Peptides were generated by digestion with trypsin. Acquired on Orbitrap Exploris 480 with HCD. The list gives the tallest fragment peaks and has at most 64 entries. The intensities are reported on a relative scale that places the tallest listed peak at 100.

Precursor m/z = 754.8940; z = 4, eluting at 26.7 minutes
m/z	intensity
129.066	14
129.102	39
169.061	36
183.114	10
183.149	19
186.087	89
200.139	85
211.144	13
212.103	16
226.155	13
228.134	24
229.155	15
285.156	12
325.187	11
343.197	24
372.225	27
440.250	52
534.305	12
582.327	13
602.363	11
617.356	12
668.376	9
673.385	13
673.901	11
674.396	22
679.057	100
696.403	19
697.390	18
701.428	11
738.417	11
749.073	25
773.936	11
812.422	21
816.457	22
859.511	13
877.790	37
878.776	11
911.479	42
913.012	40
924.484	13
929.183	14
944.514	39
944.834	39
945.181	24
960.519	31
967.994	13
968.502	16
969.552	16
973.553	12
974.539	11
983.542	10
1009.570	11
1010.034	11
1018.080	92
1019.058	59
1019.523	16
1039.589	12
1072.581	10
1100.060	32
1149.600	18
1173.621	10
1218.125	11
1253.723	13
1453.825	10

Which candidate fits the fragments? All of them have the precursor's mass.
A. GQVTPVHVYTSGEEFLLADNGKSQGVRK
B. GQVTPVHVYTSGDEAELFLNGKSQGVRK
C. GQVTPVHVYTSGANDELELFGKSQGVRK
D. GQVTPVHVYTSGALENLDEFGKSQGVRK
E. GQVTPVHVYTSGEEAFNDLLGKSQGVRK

Selected: B, GQVTPVHVYTSGDEAELFLNGKSQGVRK.

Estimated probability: 0.99
Labelled peaks:
129.102: y1-H2O
169.061: b2-NH3
186.087: b2
285.156: b3
325.187: y9+++
582.327: b6
617.356: y11++
673.901: y12++
674.396: y6
738.417: y13++
773.936: y14++
812.422: y22+++
859.511: y8
877.790: y24+++
911.479: y25+++
924.484: y17++
967.994: y18++
968.502: y18++ 13C
973.553: y9
1100.060: y20++
1149.600: y21++
1218.125: y22++
Probable co-eluting peptide: KVDPNKIFFTQQDVDALKR, 3+, precursor 754.75. Ions: b3 343.197, b4 440.250, y5 602.363, y6 701.428, y7 816.457, y8 944.514, y9 1072.581, y10 1173.621